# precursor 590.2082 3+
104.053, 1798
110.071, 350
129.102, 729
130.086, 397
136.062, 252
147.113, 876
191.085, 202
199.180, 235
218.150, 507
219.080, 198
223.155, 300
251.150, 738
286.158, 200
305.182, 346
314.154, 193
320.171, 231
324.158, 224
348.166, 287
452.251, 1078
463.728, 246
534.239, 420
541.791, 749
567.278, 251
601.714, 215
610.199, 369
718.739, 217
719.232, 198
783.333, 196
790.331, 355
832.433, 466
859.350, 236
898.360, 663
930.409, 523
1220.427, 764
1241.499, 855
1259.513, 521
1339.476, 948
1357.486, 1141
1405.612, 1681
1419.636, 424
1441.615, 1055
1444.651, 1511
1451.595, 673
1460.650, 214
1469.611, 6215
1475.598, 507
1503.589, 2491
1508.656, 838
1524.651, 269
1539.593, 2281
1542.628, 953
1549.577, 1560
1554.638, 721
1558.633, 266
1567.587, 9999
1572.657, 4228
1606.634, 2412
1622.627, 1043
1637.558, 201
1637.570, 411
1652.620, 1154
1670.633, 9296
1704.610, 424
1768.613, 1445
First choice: MSLHS[+79.9663]HDS[+79.9663]M[+15.9949]DFSAK
Certainty: 95%
Mods: phosphorylation on S5, phosphorylation on S8 and oxidation on M9 | Elemental formula: C66H103N19O30P2S2 | Theoretical neutral mass: 1767.6035 Da | Explained intensity: 20% | Order taken from the database: H4-M9
Annotation:
104.053, 1798 M immonium
110.071, 350 H immonium
129.102, 729 y1-H2O
130.086, 397 y1-NH3
136.062, 252 ?
147.113, 876 y1
191.085, 202 a2
199.180, 235 ?
218.150, 507 y2
219.080, 198 b2
223.155, 300 ?
251.150, 738 ?
286.158, 200 ?
305.182, 346 y3
314.154, 193 b3-H2O
320.171, 231 ?
324.158, 224 ?
348.166, 287 ?
452.251, 1078 y4
463.728, 246 ?
534.239, 420 ?
541.791, 749 ?
567.278, 251 y5
601.714, 215 y10-H3PO4^2
610.199, 369 b10-H3PO4^2
718.739, 217 ?
719.232, 198 y11^2
783.333, 196 y7-H3PO4
790.331, 355 b7-H3PO4
832.433, 466 ?
859.350, 236 ?
898.360, 663 y8-H3PO4
930.409, 523 ?
1220.427, 764 ?
1241.499, 855 ?
1259.513, 521 ?
1339.476, 948 y11-H3PO4
1357.486, 1141 ?
1405.612, 1681 ?
1419.636, 424 ?
1441.615, 1055 ?
1444.651, 1511 ?
1451.595, 673 ?
1460.650, 214 ?
1469.611, 6215 ?
1475.598, 507 ?
1503.589, 2491 ?
1508.656, 838 ?
1524.651, 269 ?
1539.593, 2281 y13-H3PO4
1542.628, 953 ?
1549.577, 1560 ?
1554.638, 721 ?
1558.633, 266 ?
1567.587, 9999 ?
1572.657, 4228 ?
1606.634, 2412 ?
1622.627, 1043 ?
1637.558, 201 ?
1637.570, 411 y13
1652.620, 1154 ?
1670.633, 9296 ?
1704.610, 424 ?
1768.613, 1445 parent

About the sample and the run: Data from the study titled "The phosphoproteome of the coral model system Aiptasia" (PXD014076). Species: Exaiptasia diaphana. Protein cleavage by trypsin. Fragments with a clear isotope pattern were recalculated as singly charged ions.